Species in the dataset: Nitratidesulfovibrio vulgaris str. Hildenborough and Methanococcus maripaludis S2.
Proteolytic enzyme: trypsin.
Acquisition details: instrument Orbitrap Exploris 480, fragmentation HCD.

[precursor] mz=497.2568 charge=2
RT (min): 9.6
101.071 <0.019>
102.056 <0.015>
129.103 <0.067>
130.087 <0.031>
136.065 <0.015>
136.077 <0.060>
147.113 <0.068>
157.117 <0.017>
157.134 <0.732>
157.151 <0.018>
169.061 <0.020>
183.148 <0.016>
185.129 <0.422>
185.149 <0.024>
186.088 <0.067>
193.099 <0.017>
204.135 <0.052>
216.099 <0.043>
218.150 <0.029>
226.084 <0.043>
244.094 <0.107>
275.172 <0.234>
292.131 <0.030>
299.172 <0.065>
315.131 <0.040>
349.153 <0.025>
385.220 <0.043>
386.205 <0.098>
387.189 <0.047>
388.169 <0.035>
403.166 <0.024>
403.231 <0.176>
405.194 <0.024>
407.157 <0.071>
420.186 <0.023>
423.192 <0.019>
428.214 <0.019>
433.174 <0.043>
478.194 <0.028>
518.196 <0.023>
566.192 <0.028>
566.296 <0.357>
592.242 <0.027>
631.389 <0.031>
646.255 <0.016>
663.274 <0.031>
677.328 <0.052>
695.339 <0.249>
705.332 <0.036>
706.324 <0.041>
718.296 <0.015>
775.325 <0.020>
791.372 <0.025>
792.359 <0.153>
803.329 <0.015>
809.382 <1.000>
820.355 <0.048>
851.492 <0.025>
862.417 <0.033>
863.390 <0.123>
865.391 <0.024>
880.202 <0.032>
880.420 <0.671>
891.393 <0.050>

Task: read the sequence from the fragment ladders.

The precursor at m/z 497.2568 with charge 2+ has a neutral mass of 992.499 Da.

Stepping through the y ions from the C-terminus, beginning from water plus a proton (19.018):
y1 147.113: +128.095 = K
y2 218.150: +71.037 = A
y3 275.172: +57.022 = G
y4 403.231: +128.059 = Q
y5 566.296: +163.065 = Y
y6 695.339: +129.043 = E
y7 809.382: +114.043 = N
y8 880.420: +71.038 = A
The last y ion falls 113.09 short of MH+, which corresponds to L/I

Here is the b series, read from the N-terminus and starting from a proton (1.007):
b2 185.129: +184.122 = a mass that would fit A + L/I
b3 299.172: +114.043 = N
b4 428.214: +129.042 = E

With a calculated mass of 992.493 Da, LANEYQGAK is the matched peptide. The ladders do not distinguish L from I.

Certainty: secure, 99%
Peak identities: 101.071 -> Q immonium | 102.056 -> E immonium | 129.103 -> y1-H2O | 130.087 -> y1-NH3 | 136.077 -> Y immonium | 147.113 -> y1 | 157.134 -> a2 | 185.129 -> b2 | 186.088 -> int(AN) | 216.099 -> int(NE-CO) | 218.150 -> y2 | 226.084 -> int(NE-H2O) | 244.094 -> int(NE) | 275.172 -> y3 | 292.131 -> int(YQ) | 299.172 -> b3 | 315.131 -> int(ANE) | 349.153 -> int(YQG) | 385.220 -> y4-H2O | 386.205 -> y4-NH3 | 403.231 -> y4 | 405.194 -> y7²⁺ | 407.157 -> int(NEY) | 420.186 -> int(YQGA) | 428.214 -> b4 | 478.194 -> int(ANEY) | 566.296 -> y5 | 677.328 -> y6-H2O | 695.339 -> y6 | 791.372 -> y7-H2O | 792.359 -> y7-NH3 | 809.382 -> y7 | 863.390 -> y8-NH3 | 880.420 -> y8